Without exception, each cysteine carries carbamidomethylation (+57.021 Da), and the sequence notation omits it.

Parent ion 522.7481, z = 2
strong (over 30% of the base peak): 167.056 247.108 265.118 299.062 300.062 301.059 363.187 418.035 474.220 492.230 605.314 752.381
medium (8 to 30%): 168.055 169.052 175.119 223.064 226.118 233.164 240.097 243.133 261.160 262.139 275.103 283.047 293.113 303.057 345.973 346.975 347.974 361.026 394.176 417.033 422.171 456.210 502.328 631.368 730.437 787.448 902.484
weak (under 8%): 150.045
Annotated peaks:
262.139  y2
363.187  y3
492.230  y4
605.314  y5
752.381  y6
293.113  b2
474.220  y4-H2O
275.103  b2-H2O
422.171  b3-H2O
265.118  a2
233.164  int(FL-CO)
243.133  int(LE)
261.160  int(FL)
Assignment: EYFLETDK
Est. probability: 99%
Mods: none; Elemental formula: C48H69N9O17; Backbone bonds with an ion: 5 of 7; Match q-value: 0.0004; Protein: Heterodisulfide reductase subunit B (hdrB, O66718); Observed mass: 1043.482 Da; Termini: one end was not made by the enzyme

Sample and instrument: Organism: Aquifex aeolicus. Conditions of this sample: strain: VF5; material: cells; medium: SME mineral medium with thiosulfate under H2/CO2; time: late exponential phase; extract: total protein extract (5% SDS), S-Trap digestion. Protein cleavage by trypsin. Instrument: Q Exactive, HCD.